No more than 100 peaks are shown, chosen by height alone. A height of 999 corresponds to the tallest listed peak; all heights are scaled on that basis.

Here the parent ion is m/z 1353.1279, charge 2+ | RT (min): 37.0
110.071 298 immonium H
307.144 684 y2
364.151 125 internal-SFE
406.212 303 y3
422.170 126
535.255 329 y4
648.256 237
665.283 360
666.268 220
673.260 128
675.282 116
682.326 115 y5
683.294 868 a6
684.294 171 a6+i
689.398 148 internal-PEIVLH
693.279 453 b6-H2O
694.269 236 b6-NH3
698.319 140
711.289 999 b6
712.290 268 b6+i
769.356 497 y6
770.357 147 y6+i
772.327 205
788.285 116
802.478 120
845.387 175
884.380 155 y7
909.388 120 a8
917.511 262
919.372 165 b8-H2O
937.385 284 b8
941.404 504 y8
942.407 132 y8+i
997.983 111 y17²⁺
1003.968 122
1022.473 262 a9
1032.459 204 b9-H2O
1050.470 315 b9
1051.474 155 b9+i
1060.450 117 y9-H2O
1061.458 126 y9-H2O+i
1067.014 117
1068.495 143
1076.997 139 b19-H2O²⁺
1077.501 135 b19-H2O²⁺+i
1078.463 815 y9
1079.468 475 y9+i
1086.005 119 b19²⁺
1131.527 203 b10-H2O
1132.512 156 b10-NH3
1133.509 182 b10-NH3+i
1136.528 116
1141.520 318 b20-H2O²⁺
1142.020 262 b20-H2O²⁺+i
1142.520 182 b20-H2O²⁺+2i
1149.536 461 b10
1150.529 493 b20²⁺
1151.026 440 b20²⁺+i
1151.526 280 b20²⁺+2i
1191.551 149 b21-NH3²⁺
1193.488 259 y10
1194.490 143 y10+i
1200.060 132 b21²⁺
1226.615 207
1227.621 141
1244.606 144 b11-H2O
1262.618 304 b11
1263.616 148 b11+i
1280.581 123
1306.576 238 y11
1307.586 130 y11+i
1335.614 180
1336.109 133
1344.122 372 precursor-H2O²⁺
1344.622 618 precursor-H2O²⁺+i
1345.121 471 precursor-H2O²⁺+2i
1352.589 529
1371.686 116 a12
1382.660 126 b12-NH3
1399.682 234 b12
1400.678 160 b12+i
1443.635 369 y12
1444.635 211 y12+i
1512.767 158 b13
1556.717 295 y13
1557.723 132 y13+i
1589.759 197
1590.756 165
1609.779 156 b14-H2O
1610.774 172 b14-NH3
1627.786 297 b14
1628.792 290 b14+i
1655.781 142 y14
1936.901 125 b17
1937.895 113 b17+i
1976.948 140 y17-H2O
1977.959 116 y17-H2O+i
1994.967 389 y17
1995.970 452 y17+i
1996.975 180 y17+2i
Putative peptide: ELGC(+57.02)NHPEIVLHLDHGDSFEVC(+57.02)K
Estimated probability: 99%
Intensity explained: 82%
Bond coverage: 15 of 22
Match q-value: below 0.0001
From protein: Fructose-1,6-bisphosphate aldolase (fba, A0A0H5B5V1)
Location: 82-104
Organism: Prevotella intermedia
Precursor neutral mass: 2704.241 Da

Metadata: The biological material was derived from Prevotella intermedia ATCC 25611 = DSM 20706. Experimental condition: strain: ATCC 25611; medium: brain-heart infusion and tryptic soy broth with hemin, vitamin K and cysteine; time: 24 h growth. The protease here was trypsin. The data come from Orbitrap Fusion Lumos.